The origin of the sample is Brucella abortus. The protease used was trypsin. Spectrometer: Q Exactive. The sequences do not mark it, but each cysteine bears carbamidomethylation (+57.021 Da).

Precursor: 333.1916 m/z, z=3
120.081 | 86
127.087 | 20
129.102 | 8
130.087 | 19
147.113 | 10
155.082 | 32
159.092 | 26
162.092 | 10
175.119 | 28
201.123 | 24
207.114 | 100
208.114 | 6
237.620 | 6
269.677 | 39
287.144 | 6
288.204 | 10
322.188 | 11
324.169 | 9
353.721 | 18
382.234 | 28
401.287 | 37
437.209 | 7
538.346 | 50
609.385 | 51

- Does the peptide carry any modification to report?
  None to report.

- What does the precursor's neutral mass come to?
  M = (m/z − 1.00728) × 3 = 996.553 Da.

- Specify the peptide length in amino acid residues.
  It has 9 residues.

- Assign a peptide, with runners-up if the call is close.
  SFGPAHIIR
Reliability: near certain, 99%

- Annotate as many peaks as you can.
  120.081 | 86 [Imm-F]
127.087 | 20 [internal GP-CO]
129.102 | 8 [unassigned]
130.087 | 19 [unassigned]
147.113 | 10 [unassigned]
155.082 | 32 [internal GP]
159.092 | 26 [unassigned]
162.092 | 10 [unassigned]
175.119 | 28 [y1]
201.123 | 24 [unassigned]
207.114 | 100 [a2]
208.114 | 6 [unassigned]
237.620 | 6 [unassigned]
269.677 | 39 [y4(2+)]
287.144 | 6 [unassigned]
288.204 | 10 [y2]
322.188 | 11 [internal AHI]
324.169 | 9 [unassigned]
353.721 | 18 [y6(2+)]
382.234 | 28 [y7(2+)]
401.287 | 37 [y3]
437.209 | 7 [unassigned]
538.346 | 50 [y4]
609.385 | 51 [y5]

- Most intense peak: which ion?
  The ion a2 accounts for m/z 207.114: the first 2 residues (SF), charge 1+, minus CO.